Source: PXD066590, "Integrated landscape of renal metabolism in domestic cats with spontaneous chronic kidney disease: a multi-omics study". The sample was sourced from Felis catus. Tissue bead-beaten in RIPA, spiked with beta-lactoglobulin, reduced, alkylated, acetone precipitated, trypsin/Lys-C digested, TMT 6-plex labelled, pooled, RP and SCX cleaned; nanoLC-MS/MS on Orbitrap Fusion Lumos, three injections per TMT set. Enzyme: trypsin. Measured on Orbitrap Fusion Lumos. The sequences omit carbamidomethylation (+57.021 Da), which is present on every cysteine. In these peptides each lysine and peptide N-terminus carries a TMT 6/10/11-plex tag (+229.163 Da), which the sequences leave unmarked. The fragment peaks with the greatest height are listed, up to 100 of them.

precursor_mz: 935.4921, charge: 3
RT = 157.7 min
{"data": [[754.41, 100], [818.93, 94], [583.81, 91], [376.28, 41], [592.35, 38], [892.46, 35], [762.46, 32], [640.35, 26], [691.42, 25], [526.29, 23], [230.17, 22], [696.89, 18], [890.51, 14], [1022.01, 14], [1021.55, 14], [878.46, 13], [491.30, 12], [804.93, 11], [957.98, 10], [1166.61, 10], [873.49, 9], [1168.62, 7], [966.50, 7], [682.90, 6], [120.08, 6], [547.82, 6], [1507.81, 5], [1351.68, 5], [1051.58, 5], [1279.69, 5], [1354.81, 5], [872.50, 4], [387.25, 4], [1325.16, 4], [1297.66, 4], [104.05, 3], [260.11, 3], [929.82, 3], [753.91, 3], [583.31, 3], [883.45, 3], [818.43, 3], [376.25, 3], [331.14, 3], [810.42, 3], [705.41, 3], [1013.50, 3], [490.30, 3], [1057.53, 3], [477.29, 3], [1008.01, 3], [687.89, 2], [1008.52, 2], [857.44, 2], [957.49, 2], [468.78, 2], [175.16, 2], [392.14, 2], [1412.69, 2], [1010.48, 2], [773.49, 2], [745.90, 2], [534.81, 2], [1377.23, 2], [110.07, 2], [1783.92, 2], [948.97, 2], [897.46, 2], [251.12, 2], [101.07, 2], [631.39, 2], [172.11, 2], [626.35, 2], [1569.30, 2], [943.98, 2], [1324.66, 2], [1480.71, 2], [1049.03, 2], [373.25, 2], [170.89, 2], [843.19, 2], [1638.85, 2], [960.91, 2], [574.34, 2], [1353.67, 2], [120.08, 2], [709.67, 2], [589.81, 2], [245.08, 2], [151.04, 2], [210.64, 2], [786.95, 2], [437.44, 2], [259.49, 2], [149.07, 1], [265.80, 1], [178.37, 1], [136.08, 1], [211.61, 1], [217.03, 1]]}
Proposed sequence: GKEYDDLLDEFMQAVTDK (99%)
Molecular formula: C116[13C]12H201N24[15N]3O40S
Calculated monoisotopic mass: 2803.4558 Da
Bonds covered: 15 of 17
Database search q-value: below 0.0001
From protein: Malic enzyme (ME3, A0ABI7YKI8)
Location: 351-368
Measured neutral mass: 2803.454 Da
Residues whose order the peaks leave open: G1-E3
Interpreted peaks: b(9)++ (754.41); b(10)++ (818.93); b(6)++ (583.81); y(1) (376.28); y(3) (592.35); b(11)++ (892.46); y(5) (762.46); b(7)++ (640.35); y(4) (691.42); b(5)++ (526.29); intact tag (230.17); b(8)++ (696.89); y(6) (890.51); b(13)++ (1022.01); y(7) (1021.55); y(2) (491.30); b(12)++ (957.98); b(6) (1166.61); y(6)-NH3 (873.49); y(8) (1168.62); Imm-F (120.08); b(9) (1507.81); b(5) (1051.58); b(7) (1279.69); y(6)-H2O (872.50); b(3)++ (387.25); y(9) (1297.66); Imm-M (104.05); internal-MQ (260.11); precursor-NH3+++ (929.82); b(11)-H2O++ (883.45); internal-MQA (331.14); b(10)-NH3++ (810.42); b(13)-NH3++ (1013.50); b(14)++ (1057.53); b(8)-H2O++ (687.89); b(4)++ (468.78); internal-DEF (392.14); y(10) (1412.69); b(3) (773.49); b(11) (1783.92); b(12)-H2O++ (948.97); Imm-Q (101.07); y(12) (1638.85); y(3)-H2O (574.34); internal-DE (245.08); Imm-Y (136.08)